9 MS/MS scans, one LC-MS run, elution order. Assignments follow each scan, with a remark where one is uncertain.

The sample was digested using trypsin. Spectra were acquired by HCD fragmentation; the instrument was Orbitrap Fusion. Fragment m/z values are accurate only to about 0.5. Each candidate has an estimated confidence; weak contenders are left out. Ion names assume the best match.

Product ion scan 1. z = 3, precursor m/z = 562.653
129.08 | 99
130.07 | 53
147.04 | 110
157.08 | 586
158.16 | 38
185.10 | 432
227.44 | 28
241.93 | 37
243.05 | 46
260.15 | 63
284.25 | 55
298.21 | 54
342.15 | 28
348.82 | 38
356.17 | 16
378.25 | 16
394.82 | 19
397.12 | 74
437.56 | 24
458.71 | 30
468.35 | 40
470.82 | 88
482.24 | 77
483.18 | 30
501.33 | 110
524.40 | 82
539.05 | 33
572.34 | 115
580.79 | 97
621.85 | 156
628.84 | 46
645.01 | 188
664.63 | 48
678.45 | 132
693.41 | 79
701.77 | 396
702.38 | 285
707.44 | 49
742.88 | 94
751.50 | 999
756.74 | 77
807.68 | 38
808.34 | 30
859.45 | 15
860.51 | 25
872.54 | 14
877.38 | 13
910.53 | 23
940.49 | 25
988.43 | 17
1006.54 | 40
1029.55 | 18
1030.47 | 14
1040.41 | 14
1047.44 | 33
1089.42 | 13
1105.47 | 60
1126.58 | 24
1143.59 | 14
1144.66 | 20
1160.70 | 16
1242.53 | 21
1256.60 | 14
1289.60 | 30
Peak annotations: no assignments
Best match: no confident match

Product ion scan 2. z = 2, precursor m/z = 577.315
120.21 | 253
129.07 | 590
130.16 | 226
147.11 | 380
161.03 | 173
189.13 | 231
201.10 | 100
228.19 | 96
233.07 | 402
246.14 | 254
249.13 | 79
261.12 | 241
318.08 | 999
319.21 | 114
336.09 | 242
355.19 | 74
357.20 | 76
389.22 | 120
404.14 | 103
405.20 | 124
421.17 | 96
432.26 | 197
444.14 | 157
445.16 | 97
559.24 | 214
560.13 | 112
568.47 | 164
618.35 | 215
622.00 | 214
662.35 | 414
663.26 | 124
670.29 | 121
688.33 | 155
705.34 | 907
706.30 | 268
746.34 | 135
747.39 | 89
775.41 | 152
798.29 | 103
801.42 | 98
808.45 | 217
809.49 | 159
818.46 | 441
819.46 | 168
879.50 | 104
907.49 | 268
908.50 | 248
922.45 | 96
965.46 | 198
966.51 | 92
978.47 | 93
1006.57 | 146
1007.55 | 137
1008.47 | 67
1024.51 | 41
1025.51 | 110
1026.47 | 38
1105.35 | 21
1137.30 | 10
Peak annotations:
129.07,y1-H2O
147.11,y1
246.14,y2
559.24,y5
568.47,precursor-H2O++
444.14,y4
775.41,y7
1025.51,y9
228.19,y2-H2O
1026.47,y9 isotope
Best match: KLHTDDTPVK
Reliability: leaning, 80%
Also possible: another sequence or form - doubtful, 20%

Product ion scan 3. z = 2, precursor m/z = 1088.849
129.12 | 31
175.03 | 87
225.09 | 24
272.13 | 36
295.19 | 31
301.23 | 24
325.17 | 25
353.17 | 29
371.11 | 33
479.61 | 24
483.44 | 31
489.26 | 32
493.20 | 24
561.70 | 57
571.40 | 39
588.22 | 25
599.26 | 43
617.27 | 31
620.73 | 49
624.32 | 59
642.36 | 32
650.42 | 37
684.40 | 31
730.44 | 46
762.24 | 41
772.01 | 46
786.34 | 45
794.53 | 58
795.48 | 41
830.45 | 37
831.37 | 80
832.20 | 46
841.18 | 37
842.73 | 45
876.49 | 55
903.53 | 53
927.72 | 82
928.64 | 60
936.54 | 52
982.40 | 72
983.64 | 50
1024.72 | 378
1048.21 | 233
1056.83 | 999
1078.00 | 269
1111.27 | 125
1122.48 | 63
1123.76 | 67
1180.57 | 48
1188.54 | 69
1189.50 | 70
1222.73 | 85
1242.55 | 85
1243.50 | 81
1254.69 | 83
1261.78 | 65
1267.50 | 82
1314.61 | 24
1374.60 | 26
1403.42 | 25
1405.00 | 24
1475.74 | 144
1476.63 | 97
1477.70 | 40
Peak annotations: no assignments
Best match: no reliable match

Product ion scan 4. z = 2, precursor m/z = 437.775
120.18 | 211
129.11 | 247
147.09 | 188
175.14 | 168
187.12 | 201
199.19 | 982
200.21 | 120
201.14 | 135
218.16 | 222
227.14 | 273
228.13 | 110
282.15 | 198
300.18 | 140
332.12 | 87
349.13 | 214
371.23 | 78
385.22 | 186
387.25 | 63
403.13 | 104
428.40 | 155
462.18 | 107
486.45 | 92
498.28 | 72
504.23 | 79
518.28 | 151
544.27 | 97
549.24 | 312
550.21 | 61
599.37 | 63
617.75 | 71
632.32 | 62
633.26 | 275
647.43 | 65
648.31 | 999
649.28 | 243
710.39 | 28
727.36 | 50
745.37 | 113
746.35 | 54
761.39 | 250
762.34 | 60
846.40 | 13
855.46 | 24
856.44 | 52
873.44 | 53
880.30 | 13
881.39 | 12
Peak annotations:
648.31,y6
199.19,a2
549.24,y5
227.14,b2
761.39,y7
129.11,y1-H2O
649.28,y6 isotope
218.16,y2
349.13,y3
147.09,y1
385.22,a4
201.14,y2-NH3
462.18,y4
332.12,y3-NH3
498.28,a5
550.21,y5 isotope
762.34,y7 isotope
710.39,b7-H2O
Best match: IIVSLMAK
Reliability: confident, 99%
Also possible: none in contention

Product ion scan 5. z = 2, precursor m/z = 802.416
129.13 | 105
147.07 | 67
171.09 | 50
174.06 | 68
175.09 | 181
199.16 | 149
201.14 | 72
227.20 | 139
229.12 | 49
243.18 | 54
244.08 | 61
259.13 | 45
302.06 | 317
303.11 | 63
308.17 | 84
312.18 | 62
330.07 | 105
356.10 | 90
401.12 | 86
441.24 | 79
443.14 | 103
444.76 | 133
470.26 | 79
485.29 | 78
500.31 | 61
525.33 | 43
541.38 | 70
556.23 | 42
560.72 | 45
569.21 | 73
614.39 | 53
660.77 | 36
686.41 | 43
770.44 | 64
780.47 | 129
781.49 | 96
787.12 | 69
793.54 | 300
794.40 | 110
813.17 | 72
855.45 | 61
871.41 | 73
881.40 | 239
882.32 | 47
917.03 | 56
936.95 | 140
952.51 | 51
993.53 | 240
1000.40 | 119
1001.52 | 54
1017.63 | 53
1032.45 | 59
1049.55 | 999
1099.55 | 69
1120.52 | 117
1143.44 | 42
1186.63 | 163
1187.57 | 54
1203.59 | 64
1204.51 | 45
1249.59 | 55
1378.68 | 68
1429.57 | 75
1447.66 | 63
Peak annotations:
302.06,b2
793.54,precursor-H2O++
175.09,y1
1186.63,y11-NH3
444.76,y8++
1000.40,y9-NH3
401.12,b3
470.26,b4-H2O
1429.57,b13
569.21,b5-H2O
871.41,y8-NH3
541.38,y5-NH3
1099.55,y10-NH3
174.06,b1
770.44,y7-NH3
1203.59,y11
1187.57,y11-NH3 isotope
1001.52,y9-NH3 isotope
1017.63,y9
1204.51,y11 isotope
686.41,y6
Best match: (+42.01)-MQVSVETTQGLGRR
Reliability: confident, 99%
Also possible: none in contention

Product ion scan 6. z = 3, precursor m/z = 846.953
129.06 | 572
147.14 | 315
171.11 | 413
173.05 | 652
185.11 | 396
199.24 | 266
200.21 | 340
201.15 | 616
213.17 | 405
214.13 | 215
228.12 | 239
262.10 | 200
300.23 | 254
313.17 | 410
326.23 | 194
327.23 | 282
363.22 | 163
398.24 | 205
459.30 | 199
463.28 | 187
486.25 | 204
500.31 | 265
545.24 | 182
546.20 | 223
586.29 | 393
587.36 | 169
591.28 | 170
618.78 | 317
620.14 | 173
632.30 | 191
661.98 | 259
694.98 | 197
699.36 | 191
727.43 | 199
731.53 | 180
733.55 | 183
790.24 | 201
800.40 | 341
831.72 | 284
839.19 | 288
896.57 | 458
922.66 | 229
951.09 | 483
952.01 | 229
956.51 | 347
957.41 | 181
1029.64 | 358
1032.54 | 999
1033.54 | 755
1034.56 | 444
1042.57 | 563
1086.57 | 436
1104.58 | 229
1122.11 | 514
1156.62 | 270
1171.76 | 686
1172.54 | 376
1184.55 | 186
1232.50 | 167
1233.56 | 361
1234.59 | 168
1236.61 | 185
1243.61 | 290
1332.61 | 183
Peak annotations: no assignments
Best match: none found

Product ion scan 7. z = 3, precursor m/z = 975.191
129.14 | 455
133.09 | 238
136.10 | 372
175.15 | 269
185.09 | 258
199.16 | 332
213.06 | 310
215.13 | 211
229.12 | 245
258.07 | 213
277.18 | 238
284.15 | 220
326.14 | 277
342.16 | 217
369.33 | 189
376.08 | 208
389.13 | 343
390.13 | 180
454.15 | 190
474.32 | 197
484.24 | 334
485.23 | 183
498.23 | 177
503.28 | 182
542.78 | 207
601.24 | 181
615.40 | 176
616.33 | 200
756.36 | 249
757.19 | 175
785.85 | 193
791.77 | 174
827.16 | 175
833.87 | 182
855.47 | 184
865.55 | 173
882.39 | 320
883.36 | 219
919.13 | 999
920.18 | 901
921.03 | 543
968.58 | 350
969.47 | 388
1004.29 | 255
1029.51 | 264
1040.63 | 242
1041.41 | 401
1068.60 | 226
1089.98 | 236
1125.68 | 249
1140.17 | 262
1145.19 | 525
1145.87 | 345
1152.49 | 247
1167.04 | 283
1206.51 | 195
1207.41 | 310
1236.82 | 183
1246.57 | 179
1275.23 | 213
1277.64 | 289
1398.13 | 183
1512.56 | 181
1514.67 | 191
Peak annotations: no assignments
Best match: unknown

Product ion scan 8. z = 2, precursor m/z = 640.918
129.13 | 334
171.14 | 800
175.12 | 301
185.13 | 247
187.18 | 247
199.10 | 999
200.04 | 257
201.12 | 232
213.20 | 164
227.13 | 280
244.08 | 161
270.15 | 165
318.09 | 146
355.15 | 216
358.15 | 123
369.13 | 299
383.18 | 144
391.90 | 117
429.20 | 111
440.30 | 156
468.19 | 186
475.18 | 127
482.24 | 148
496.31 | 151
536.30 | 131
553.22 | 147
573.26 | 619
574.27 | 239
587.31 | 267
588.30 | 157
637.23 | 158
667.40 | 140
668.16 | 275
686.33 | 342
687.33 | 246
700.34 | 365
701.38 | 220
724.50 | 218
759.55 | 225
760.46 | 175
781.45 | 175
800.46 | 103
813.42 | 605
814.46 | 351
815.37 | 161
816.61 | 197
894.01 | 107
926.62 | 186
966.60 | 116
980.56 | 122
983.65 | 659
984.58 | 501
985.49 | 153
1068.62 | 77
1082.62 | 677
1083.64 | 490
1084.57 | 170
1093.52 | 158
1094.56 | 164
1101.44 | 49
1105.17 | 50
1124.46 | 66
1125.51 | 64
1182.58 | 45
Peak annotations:
813.42,y7
700.34,y6
814.46,y7 isotope
175.12,y1
369.13,b3
185.13,a2
468.19,b4
213.20,b2
244.08,y2-H2O
440.30,a4
1068.62,y9
Best match: LVRVIGKRPSR
Reliability: tentative, 45%
Also possible: another sequence or form - tentative, 55%

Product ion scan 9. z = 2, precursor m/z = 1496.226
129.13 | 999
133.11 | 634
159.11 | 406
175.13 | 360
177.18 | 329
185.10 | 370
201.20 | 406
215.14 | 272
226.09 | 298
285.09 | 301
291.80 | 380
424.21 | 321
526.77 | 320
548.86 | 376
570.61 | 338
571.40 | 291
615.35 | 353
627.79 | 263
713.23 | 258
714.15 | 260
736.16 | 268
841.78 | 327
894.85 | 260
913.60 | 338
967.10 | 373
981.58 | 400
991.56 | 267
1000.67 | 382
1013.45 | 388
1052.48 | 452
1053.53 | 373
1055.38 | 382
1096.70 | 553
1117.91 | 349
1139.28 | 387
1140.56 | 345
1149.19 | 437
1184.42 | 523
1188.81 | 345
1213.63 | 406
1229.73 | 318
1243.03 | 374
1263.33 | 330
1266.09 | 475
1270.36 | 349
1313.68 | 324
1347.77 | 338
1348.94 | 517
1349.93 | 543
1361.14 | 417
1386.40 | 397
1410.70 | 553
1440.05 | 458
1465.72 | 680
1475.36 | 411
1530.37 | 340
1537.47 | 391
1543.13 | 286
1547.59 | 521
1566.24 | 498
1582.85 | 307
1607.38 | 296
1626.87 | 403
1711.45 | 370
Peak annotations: no assignments
Best match: no peptide assigned